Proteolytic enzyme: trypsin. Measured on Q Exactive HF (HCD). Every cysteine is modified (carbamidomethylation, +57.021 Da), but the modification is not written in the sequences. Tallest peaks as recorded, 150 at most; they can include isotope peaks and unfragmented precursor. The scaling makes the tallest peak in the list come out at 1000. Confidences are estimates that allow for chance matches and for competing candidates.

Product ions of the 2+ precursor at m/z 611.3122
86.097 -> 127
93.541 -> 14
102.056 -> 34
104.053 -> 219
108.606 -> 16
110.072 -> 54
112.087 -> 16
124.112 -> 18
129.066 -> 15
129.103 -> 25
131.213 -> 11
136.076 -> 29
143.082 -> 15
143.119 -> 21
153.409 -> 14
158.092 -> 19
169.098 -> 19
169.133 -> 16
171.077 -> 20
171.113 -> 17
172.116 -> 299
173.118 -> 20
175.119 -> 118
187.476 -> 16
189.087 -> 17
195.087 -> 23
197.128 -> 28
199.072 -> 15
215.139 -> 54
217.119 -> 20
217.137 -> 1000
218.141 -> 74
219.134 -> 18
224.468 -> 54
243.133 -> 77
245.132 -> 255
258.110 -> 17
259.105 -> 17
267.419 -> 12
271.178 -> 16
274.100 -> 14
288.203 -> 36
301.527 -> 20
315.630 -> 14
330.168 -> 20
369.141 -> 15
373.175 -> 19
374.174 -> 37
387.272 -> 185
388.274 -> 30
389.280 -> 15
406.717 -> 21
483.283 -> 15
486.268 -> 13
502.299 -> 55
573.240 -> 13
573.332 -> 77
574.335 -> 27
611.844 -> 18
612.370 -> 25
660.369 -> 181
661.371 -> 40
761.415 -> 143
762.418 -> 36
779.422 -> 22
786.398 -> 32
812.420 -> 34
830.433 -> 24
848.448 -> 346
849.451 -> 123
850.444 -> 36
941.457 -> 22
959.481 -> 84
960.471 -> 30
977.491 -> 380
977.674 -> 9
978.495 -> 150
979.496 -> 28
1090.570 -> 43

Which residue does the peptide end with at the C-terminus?
Arginine (R)

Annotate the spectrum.
175.119 y1 | 288.203 y2 | 387.272 y3 | 502.299 y4 | 573.332 y5 | 660.369 y6 | 761.415 y7 | 848.448 y8 | 977.491 y9 | 1090.570 y10 | 245.132 b2 | 374.174 b3 | 158.092 y1-17 | 271.178 y2-17 | 830.433 y8-18 | 959.481 y9-18 | 960.471 y9-17 | 217.137 a2 | 171.077 internal-ST-18 | 189.087 internal-ST | 215.139 internal-LE-28 | 243.133 internal-LE | 330.168 internal-LES | 373.175 internal-SADV | 86.097 Imm-L/I | 102.056 Imm-E | 104.053 Imm-M | 112.087 Imm-R-17 | 218.141 a2 isotope | 388.274 y3 isotope | 389.280 y3 2nd isotope | 574.335 y5 isotope | 661.371 y6 isotope | 762.418 y7 isotope | 849.451 y8 isotope | 978.495 y9 isotope | 979.496 y9 2nd isotope

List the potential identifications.
MLESTSADVLR [confident]

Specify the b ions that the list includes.
b2 and b3.

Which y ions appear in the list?
y1, y2, y3, y4, y5, y6, y7, y8, y9 and y10.

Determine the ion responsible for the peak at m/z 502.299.
The peak at m/z 502.299 is assigned to y4, which represents the last 4 residues (DVLR), charge 1+.